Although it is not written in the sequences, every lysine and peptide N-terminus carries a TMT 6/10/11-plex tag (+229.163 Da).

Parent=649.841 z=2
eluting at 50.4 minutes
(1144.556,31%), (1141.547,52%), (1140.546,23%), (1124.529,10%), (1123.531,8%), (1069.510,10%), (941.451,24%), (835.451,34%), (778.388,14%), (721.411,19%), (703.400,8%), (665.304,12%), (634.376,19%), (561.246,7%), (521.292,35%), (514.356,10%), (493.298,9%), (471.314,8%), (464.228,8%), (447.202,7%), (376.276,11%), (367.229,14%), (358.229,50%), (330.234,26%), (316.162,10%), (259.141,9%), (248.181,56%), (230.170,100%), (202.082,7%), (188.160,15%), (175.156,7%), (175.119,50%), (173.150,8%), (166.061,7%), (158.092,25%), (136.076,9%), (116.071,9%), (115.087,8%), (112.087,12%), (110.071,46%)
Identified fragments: y1 = 175.119 | y4 = 464.228 | y6 = 665.304 | y7 = 778.388 | y8 = 941.451 | b1 = 358.229 | b2 = 521.292 | b3 = 634.376 | b4 = 721.411 | b5 = 835.451 | y1-17 = 158.092 | y2-17 = 259.141 | y3-17 = 316.162 | y4-17 = 447.202 | y5-17 = 561.246 | b4-18 = 703.400 | a1 = 330.234 | a2 = 493.298 | int. SN = 202.082 | imm(R-17) = 112.087 | imm(Y) = 136.076 | whole tag = 230.170
Interpretation: QYLSNMGTR
Confidence: very strong
Modifications: only the fixed ones
Bonds covered: 6 of 8
Protein: Interferon regulatory factor 2 (IRF2, P14316)
Location: 261-269

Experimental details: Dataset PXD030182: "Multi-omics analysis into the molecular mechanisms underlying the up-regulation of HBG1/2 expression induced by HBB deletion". Species of origin: Homo sapiens. Protein cleavage by trypsin. Recorded with HCD fragmentation (instrument: LTQ Orbitrap).